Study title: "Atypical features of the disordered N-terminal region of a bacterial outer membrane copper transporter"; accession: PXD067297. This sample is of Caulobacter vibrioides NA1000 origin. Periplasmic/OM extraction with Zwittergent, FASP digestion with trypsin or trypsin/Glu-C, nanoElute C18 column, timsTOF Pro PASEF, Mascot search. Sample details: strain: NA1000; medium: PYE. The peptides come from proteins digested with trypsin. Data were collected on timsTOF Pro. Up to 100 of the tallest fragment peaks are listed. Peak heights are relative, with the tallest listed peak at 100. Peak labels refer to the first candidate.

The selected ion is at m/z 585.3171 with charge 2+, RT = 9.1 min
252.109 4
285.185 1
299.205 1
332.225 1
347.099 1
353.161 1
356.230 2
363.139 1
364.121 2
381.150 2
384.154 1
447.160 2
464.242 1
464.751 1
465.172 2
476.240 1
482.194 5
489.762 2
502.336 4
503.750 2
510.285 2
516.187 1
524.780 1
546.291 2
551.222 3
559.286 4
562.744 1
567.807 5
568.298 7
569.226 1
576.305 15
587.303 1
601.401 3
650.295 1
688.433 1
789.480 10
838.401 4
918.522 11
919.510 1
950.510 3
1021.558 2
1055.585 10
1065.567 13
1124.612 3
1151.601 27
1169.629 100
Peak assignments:
332.225  y2+
502.336  y4+
601.401  y5+
688.433  y6+
789.480  y7+
918.522  y8+
1055.585  y9+
252.109  b2+
381.150  b3+
482.194  b4+
569.226  b5+
838.401  b8+
363.139  b3-H2O+
364.121  b3-NH3+
465.172  b4-NH3+
551.222  b5-H2O+
650.295  b6-H2O+
503.750  b9-NH3++
353.161  a3+
576.305  precursor-H2O++
1169.629  precursor+
356.230  internal GLK[+57.0215]
Proposed peptide: NHETSVGLK[+57.0215]K
ID confidence: 70%
Close rivals: NHETSVGLKK[+57.0215] 5%